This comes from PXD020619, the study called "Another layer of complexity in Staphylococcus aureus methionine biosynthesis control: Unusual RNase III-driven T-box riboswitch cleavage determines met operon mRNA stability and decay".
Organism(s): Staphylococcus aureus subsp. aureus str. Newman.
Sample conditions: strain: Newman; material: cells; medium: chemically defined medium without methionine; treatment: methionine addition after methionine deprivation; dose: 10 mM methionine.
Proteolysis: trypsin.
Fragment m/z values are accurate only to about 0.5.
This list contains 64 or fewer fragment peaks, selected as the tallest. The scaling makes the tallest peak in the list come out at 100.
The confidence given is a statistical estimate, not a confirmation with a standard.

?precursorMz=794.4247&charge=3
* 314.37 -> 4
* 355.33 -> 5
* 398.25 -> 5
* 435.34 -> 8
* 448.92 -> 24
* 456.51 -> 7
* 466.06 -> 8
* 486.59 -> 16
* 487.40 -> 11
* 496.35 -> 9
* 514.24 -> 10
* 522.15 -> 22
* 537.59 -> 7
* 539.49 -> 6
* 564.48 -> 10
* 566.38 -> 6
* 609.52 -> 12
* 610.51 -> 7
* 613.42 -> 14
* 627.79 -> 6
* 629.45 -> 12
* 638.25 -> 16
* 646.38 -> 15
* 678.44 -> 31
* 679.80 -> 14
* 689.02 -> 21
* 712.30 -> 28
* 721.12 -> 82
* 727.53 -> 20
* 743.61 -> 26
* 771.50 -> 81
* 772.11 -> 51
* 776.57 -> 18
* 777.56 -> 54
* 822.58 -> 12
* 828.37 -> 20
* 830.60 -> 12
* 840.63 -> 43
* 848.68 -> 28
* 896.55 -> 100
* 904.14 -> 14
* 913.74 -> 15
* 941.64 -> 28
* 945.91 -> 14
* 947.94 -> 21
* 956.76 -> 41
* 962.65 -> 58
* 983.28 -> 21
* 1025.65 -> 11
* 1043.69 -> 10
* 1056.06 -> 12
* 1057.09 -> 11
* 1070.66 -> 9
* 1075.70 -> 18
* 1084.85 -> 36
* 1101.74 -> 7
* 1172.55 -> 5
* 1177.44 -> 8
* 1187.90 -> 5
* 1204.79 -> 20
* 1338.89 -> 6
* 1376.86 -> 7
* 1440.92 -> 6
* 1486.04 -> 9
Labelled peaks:
y3 +SLK[Label:13C(6)15N(2)]: 355.33
y4 +T: 456.51
y8: 896.55
y8(2+): 448.92
y9 +F: 1043.69
y12 +PWN: 1440.92
y12(2+): 721.12
y13(2+) +T: 771.50
y14(2+) +I: 828.37
y17(2+) +SGL: 956.76
b3 +EAI: 314.37
b8: 727.53
b9 +I: 840.63
b10 +T: 941.64
b13 +PWN: 1338.89
b14 +F: 1486.04
b14(2+): 743.61
y5-18: 566.38
y16-18(2+): 904.14
b6-18: 539.49
b9-18: 822.58
y9-18 or y19-18(2+): 1025.65
Sequences that fit:
1. EAIGVSGLITPWNFPTNQTSLK[Label:13C(6)15N(2)], strong, 90%
Monoisotopic mass: 2380.2518 Da; Share of listed intensity explained: 44%; Backbone bonds with an ion: 9 of 21; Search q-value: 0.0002; Protein: Putative aldehyde dehydrogenase (SAV2122, Q99SD6); Residues: 135-156; Taxon: Staphylococcus aureus; Measured neutral mass: 2380.252 Da